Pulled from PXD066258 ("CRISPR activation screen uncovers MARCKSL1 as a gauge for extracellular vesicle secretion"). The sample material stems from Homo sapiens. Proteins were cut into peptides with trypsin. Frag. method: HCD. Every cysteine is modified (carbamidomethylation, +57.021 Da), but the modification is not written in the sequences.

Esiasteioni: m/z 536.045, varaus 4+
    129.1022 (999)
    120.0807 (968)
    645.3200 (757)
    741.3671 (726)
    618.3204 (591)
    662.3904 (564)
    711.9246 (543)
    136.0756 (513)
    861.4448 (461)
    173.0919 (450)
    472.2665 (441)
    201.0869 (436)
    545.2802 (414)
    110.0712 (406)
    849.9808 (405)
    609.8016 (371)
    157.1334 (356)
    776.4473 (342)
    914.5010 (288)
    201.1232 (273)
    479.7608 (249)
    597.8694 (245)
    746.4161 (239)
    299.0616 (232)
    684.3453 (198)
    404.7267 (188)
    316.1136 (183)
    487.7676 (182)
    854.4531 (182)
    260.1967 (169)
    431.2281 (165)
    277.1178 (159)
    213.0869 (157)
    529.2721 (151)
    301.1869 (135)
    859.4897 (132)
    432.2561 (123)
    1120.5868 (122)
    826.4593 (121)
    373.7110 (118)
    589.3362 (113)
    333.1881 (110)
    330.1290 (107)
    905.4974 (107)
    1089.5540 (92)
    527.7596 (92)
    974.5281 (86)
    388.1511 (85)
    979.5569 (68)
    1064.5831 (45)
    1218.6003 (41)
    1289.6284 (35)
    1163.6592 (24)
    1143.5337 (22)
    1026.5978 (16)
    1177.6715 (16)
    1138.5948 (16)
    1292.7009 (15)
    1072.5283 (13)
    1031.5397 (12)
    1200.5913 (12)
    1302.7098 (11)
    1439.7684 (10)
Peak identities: 260.20 [y2 +IK]; 597.87 [y10(2+)]; 662.39 [y11(2+) +E]; 711.92 [y12(2+) +V]; 776.45 [y13(2+) +E]; 849.98 [y14(2+) +F]; 914.50 [y15(2+) +E]; 129.10 [y1-18]; 905.50 [y15-18(2+)]; 157.13 [a2]; 330.13 [internal-AEE]; 110.07 [imm H]; 120.08 [imm F]
What it could be:
1) IAEEFEVELERGKTLHIK (0.90)
Chemical formula: C96H157N25O30; Theoretical neutral mass: 2140.1528 Da; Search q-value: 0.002; Organism: Homo sapiens; Observed mass: 2140.151 Da; Order not fixed by the main ion series: I1-E3, L9-H16, I17-K18